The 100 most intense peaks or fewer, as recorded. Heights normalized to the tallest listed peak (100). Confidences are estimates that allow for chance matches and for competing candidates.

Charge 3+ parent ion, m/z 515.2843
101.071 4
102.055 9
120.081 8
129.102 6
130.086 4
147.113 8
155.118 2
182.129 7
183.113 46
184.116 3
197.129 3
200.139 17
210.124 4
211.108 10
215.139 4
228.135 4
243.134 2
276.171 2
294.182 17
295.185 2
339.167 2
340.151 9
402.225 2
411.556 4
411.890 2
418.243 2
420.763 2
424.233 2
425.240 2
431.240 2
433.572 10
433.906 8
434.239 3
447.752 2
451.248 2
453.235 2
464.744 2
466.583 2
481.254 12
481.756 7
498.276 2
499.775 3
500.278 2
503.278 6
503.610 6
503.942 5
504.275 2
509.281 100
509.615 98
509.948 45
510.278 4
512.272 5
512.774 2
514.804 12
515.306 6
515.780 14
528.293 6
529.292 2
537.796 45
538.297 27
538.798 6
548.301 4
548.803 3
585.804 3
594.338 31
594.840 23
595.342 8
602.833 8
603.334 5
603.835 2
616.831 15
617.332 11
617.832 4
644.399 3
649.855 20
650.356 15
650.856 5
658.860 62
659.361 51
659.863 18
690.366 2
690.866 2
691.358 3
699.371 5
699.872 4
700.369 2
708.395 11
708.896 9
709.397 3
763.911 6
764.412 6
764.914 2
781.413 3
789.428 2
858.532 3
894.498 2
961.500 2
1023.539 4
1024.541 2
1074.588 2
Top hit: QVEILNRYPHFK
Conf.: near certain
Precursor mass error: +0.2 ppm
Share of listed intensity explained: 79%
Bonds covered: 11 of 11
From protein: Epoxide hydrolase 1 (EPHX1, P07099)
Residues: 106-117
Residues whose order the peaks leave open: none
Peak assignments:
- 147.113: y_1
- 294.182: y_2
- 431.240: y_3
- 528.293: y_4
- 691.358: y_5
- 424.233: y_6 2+
- 961.500: y_7
- 481.254: y_7 2+
- 1074.588: y_8
- 537.796: y_8 2+
- 594.338: y_9 2+
- 658.860: y_10 2+
- 708.395: y_11 2+
- 228.135: b_2
- 699.371: b_11 2+
- 129.102: y_1-H2O
- 130.086: y_1-NH3
- 276.171: y_2-H2O
- 649.855: y_10-H2O 2+
- 210.124: b_2-H2O
- 211.108: b_2-NH3
- 339.167: b_3-H2O
- 340.151: b_3-NH3
- 453.235: b_4-NH3
- 418.243: b_7-H2O 2+
- 499.775: b_8-H2O 2+
- 548.301: b_9-H2O 2+
- 616.831: b_10-H2O 2+
- 690.366: b_11-H2O 2+
- 101.071: a_1
- 200.139: a_2
- 509.281: parent-H2O 3+
- 215.139: int(EI-CO)
- 243.134: int(EI)
- 102.055: Imm-E
- 120.081: Imm-F
- 295.185: y_2 iso1
- 481.756: y_7 2+ iso1
- 500.278: b_8-H2O 2+ iso1
- 509.615: parent-H2O 3+ iso1
- 509.948: parent-H2O 3+ iso2
- 510.278: parent-H2O 3+ iso3
- 529.292: y_4 iso1
- 538.297: y_8 2+ iso1
- 538.798: y_8 2+ iso2
- 548.803: b_9-H2O 2+ iso1
- 594.840: y_9 2+ iso1
- 595.342: y_9 2+ iso2
- 617.332: b_10-H2O 2+ iso1
- 617.832: b_10-H2O 2+ iso2
- 650.356: y_10-H2O 2+ iso1
- 650.856: y_10-H2O 2+ iso2
- 659.361: y_10 2+ iso1
- 659.863: y_10 2+ iso2
- 690.866: b_11-H2O 2+ iso1
- 699.872: b_11 2+ iso1
- 700.369: b_11 2+ iso2
- 708.896: y_11 2+ iso1
- 709.397: y_11 2+ iso2

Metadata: Source species: Homo sapiens. A draft map of the human proteome built by deep proteomic profiling of 30 histologically normal human samples: 17 adult tissues, 7 fetal tissues and 6 purified primary blood cell types. Each sample was fractionated at protein level (SDS-PAGE gel) or peptide level (basic reversed-phase), and each fraction was analysed by high-resolution LC-MS/MS on two Orbitrap instruments. Experimental condition: clinical group: histologically normal; time: adult; material: liver; extract: SDS-PAGE gel protein fractionation; method: gel fractionation, LTQ Orbitrap Velos; fraction: 19. Proteins were cut into peptides with trypsin. Fragmentation type: HCD.